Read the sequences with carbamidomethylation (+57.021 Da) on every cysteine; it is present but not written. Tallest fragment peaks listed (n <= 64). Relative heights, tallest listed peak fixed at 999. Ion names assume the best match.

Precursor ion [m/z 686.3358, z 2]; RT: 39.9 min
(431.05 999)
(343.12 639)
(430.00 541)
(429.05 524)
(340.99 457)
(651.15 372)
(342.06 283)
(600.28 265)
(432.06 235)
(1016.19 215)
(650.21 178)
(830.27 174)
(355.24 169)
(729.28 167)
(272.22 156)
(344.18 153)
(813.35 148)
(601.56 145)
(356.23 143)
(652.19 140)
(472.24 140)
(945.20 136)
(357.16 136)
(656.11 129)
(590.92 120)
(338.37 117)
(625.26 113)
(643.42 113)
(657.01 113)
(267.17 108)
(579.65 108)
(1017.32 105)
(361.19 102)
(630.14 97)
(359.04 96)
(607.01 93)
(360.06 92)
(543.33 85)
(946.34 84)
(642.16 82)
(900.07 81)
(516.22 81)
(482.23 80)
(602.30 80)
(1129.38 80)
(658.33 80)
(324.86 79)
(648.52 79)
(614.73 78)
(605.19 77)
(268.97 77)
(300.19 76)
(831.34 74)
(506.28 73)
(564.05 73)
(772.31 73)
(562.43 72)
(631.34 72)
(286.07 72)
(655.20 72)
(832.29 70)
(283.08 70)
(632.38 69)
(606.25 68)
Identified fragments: 272.22 = y2 +PR, 343.12 = y3 +A, 472.24 = y4 +E, 543.33 = y5 +A, 600.28 = y6 +G, 729.28 = y7 +E, 830.27 = y8 +T, 945.20 = y9 +D, 1016.19 = y10 +A, 1129.38 = y11 +L, 643.42 = b6, 772.31 = b7 +E, 813.35 = y8-NH3, 625.26 = b6-H2O, 831.34 = y8 iso1, 946.34 = y9 iso1, 1017.32 = y10 iso1
Rank 1: ELLADTEGAEAPR
Certainty: confident
Molecular formula: C57H94N16O23
Mass error: -7.8 ppm
Share of listed intensity explained: 27%
Cleavages seen: 10 of 12
Observed mass: 1370.657 Da

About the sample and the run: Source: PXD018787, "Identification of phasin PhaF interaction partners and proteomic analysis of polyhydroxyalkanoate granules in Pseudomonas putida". In terms of species, the sample is from Pseudomonas putida KT2440. Sample details: strain: KT2440; material: PHA granules; medium: M63 nitrogen-limited minimal medium with 15 mM sodium octanoate; time: 24 hours; extract: glycerol gradient granule isolation. Cleaved with trypsin. Spectra were acquired by CID fragmentation; the instrument was LTQ Orbitrap Velos. The fragment scans are low resolution (about ±0.5 m/z).